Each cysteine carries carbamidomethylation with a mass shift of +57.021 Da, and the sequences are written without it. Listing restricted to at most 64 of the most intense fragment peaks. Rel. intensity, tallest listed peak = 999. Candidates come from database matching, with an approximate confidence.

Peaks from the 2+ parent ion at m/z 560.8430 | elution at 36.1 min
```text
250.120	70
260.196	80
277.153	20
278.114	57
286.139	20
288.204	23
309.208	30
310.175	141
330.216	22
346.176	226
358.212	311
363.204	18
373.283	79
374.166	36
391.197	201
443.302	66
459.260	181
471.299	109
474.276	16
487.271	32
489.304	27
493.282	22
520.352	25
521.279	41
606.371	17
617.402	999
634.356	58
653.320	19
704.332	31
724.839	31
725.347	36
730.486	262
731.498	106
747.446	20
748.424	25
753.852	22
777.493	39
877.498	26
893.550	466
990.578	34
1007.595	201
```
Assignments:
617.40 → y5
893.55 → y7
358.21 → int(LPF)
730.49 → y6
1007.60 → y8
391.20 → b3
471.30 → int(LPFI)
260.20 → y2
373.28 → y3
250.12 → int(NY-CO)
278.11 → int(NY)
521.28 → int(YLPF)
374.17 → b3-NH3
990.58 → y8-NH3
309.21 → y5^2
520.35 → y4
277.15 → int(YL)
363.20 → a3
Proposed peptide: LNYLPFIIK
Confidence: 0.99
Modified residues: none
Monoisotopic mass: 1119.6692 Da
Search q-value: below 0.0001
Protein's organism: Myxococcus xanthus
Precursor neutral mass: 1119.671 Da
Stretches of unproven order: I8-K9

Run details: The sample derives from Myxococcus xanthus DK 1622. Conditions of this sample: strain: DK1622 background; material: cells. Proteolysis was carried out with trypsin. Measured on Orbitrap Exploris 480 (HCD).